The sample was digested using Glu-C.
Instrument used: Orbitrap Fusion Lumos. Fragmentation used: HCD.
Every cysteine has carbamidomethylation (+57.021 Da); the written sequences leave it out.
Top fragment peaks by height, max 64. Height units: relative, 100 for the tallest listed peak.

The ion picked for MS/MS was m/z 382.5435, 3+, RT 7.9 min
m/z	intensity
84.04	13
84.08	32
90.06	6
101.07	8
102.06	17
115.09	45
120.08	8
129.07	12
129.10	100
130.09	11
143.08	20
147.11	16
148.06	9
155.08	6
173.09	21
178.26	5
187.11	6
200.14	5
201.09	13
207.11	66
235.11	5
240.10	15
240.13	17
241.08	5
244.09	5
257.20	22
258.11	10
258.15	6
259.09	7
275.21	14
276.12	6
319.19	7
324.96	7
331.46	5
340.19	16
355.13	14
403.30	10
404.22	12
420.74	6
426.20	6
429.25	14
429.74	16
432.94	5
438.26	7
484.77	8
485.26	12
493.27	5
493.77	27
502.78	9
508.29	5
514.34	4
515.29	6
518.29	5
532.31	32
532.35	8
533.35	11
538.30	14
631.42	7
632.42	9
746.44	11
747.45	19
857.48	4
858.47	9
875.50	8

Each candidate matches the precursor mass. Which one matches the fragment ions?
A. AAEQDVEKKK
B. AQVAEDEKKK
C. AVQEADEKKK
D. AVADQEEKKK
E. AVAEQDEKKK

A, peptide AAEQDVEKKK.

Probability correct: 99%
Marked peaks: 84.04 is immonium E-18; 84.08 is immonium K-17; 101.07 is immonium Q; 102.06 is immonium E; 115.09 is a2; 129.10 is y1-18; 130.09 is y1-17; 143.08 is b2; 147.11 is y1; 257.20 is y2-18; 275.21 is y2; 403.30 is y3; 493.27 is y8-18^2; 514.34 is y4-18; 532.35 is y4; 631.42 is y5; 746.44 is y6; 857.48 is y7-17